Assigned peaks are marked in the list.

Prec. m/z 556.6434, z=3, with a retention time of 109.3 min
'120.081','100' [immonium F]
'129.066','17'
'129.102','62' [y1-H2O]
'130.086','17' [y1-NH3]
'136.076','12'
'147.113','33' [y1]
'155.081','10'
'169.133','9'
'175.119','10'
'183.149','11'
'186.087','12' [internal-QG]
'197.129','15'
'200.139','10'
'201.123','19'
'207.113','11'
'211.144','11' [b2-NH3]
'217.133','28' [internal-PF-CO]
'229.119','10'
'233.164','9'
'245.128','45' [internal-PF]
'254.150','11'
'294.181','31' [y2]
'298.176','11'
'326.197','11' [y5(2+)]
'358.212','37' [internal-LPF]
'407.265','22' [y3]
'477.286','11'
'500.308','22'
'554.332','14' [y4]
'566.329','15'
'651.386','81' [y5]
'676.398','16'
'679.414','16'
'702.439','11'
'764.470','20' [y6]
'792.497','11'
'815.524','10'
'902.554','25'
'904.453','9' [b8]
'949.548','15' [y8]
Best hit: VKDTFQGQLPFLFK [0.99]
PTMs: none
Molecular formula: C81H122N18O20
Calculated mass: 1666.9083 Da
Precursor mass error: +0.1 ppm
Explained intensity: 65%
From protein: Mannose-6-phosphate isomerase (mpi, A0A8C4DFI7)
Residues: 105-118

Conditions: The sample comes from Dicentrarchus labrax. Experimental condition: material: liver; time: 85 days of feeding. Enzymatic digestion was performed using trypsin. The instrument in this experiment was Q Exactive.